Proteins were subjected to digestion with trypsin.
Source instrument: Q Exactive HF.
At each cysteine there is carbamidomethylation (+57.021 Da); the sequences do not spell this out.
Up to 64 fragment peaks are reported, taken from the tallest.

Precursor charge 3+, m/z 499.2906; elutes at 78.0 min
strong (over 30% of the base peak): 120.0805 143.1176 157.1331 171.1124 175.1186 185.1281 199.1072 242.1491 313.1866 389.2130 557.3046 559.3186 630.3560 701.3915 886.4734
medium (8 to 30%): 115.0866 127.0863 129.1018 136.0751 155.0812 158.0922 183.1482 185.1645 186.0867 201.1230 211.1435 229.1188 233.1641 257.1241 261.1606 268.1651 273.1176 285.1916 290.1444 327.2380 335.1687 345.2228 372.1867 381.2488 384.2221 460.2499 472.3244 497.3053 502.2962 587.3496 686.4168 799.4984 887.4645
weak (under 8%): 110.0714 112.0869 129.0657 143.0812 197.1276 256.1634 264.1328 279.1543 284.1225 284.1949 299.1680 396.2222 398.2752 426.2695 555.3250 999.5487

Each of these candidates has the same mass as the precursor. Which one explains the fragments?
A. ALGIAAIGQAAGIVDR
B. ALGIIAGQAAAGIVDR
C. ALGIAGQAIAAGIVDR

Which one? A, ALGIAAIGQAAGIVDR. Matched ions (b and y): 13 for A, 9 for B and 10 for C.

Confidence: confident, 99%
Fragment assignments:
| m/z | ion |
|---|---|
| 112.0869 | immonium R-17 |
| 115.0866 | int AA-28 |
| 129.0657 | int AG |
| 143.0812 | int AA |
| 143.1176 | int LG-28 |
| 157.1331 | a2 |
| 158.0922 | y1-17 |
| 171.1124 | int LG |
| 175.1186 | y1 |
| 185.1281 | b2 |
| 186.0867 | int GQ |
| 242.1491 | b3 |
| 256.1634 | int IAA |
| 257.1241 | int GQA |
| 273.1176 | y2-17 |
| 284.1949 | int LGI |
| 290.1444 | y2 |
| 299.1680 | int IGQ |
| 313.1866 | int GIAA |
| 372.1867 | y3-17 |
| 389.2130 | y3 |
| 398.2752 | a5 |
| 426.2695 | b5 |
| 497.3053 | b6 |
| 502.2962 | y4 |
| 559.3186 | y5 |
| 630.3560 | y6 |
| 701.3915 | y7 |
| 886.4734 | y9 |
| 999.5487 | y10 |